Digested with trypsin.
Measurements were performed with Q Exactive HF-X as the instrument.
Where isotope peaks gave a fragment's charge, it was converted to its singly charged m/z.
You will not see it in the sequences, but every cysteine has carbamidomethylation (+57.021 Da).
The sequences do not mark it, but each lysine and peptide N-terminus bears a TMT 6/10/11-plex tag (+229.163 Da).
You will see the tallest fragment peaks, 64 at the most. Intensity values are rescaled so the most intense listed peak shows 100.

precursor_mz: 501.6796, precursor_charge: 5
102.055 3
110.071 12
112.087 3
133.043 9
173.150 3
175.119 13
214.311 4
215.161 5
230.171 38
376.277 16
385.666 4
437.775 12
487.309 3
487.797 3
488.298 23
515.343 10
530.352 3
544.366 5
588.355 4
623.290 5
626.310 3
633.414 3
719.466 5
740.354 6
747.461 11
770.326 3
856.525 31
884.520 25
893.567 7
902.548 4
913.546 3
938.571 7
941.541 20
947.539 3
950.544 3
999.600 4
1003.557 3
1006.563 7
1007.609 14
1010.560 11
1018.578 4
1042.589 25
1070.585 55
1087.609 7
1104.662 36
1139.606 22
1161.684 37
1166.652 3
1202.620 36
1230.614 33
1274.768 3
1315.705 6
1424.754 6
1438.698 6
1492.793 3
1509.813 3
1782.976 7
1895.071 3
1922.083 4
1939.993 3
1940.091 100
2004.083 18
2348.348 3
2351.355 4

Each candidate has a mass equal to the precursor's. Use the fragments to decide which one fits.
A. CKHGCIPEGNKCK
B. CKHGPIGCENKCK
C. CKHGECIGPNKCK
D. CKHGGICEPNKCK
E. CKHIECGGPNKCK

It is C, CKHGECIGPNKCK.

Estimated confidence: secure, 99%
Marked peaks:
- y1+, 376.277
- y3+, 893.567
- y4+, 1007.609
- y5+, 1104.662
- y6+, 1161.684
- y7+, 1274.768
- b2+, 747.461
- b3+, 884.520
- b4+, 941.541
- b5+, 1070.585
- b6+, 1230.614
- a2+, 719.466
- a3+, 856.525
- a4+, 913.546
- a5+, 1042.589
- a6+, 1202.620
- immonium E, 102.055
- immonium H, 110.071
- immonium C(cam), 133.043
- intact tag, 230.171